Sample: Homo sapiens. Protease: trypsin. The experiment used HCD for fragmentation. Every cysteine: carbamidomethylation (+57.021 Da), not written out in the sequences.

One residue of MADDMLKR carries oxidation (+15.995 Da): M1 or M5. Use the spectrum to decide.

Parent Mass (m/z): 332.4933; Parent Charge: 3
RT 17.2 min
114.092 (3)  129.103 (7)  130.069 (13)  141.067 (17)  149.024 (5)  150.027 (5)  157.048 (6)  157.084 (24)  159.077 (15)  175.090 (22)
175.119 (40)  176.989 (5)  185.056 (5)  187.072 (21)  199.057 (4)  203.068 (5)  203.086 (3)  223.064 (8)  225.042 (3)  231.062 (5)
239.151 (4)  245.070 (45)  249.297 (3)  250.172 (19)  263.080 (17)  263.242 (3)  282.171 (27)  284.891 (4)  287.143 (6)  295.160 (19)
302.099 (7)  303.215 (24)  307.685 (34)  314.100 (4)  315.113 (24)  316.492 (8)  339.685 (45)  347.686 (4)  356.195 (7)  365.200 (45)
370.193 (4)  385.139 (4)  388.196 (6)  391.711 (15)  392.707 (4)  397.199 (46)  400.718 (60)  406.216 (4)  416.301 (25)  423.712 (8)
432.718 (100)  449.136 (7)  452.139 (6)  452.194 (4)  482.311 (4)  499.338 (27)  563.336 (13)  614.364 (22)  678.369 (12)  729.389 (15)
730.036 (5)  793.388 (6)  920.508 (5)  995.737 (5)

y5++ at 339.685, y6++ at 397.199 and y7++ at 432.718: consistent with M5, not with M1. The residue carrying it is M5: MADDM[Oxidation]LKR.

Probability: 99%
Fragment assignments:
m/z 175.090: a2+
m/z 175.119: y1+
m/z 203.086: b2+
m/z 250.172: y4-CH4SO++
m/z 282.171: y4++
m/z 302.099: internal ADD
m/z 303.215: y2+
m/z 307.685: y5-CH4SO++
m/z 339.685: y5++
m/z 365.200: y6-CH4SO++
m/z 388.196: y6-H2O++
m/z 397.199: y6++
m/z 400.718: y7-CH4SO++
m/z 416.301: y3+
m/z 423.712: y7-H2O++
m/z 432.718: y7++
m/z 449.136: internal ADDM[Oxidation]
m/z 499.338: y4-CH4SO+
m/z 563.336: y4+
m/z 614.364: y5-CH4SO+
m/z 678.369: y5+
m/z 729.389: y6-CH4SO+
m/z 793.388: y6+